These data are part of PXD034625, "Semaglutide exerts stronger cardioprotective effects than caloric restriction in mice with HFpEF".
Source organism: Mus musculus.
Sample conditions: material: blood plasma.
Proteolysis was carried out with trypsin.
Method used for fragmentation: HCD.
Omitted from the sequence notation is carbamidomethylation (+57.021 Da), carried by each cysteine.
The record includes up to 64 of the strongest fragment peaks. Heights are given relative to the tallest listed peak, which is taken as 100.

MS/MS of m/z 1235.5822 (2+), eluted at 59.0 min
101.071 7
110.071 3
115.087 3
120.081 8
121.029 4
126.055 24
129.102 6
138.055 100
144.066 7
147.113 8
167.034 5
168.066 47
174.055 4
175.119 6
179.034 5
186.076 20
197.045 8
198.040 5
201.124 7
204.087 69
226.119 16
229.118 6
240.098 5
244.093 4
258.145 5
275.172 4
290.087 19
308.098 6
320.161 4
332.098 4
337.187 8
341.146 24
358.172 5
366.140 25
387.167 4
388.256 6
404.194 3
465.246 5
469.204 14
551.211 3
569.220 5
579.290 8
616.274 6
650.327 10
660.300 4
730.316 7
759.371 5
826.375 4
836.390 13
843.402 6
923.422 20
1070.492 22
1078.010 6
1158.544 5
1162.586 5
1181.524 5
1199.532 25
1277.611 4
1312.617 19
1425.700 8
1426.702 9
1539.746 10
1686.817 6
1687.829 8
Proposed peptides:
1. DLSPQDQFNLIEFSGEANQW(kyn)K - 90%
Modified residues: oxidation to kynurenine on W20; Elemental formula: C109H160N28O38; Monoisotopic mass: 2469.1448 Da; Error: +2.0 ppm; Share of listed intensity explained: 39%; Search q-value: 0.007; Source protein: Inter alpha-trypsin inhibitor, heavy chain 4 (Itih4, A6X935); Position in protein: 303-323; Stretches of unproven order: D1-L2, P4-Q7, G15-E16
Annotated peaks: 147.113 = y1, 337.187 = y2, 465.246 = y3, 579.290 = y4, 650.327 = y5, 836.390 = y7, 923.422 = y8, 1070.492 = y9, 1199.532 = y10, 1312.617 = y11, 1425.700 = y12, 1539.746 = y13, 1686.817 = y14, 1078.010 = y18(2+), 229.118 = b2, 1158.544 = b10, 129.102 = y1-H2O, 320.161 = y2-NH3, 1181.524 = y10-H2O, 201.124 = a2, 341.146 = int. PQD, 469.204 = int. PQDQ, 616.274 = int. PQDQF, 730.316 = int. PQDQFN, 101.071 = immonium Q, 120.081 = immonium F, 1426.702 = y12+i, 1687.829 = y14+i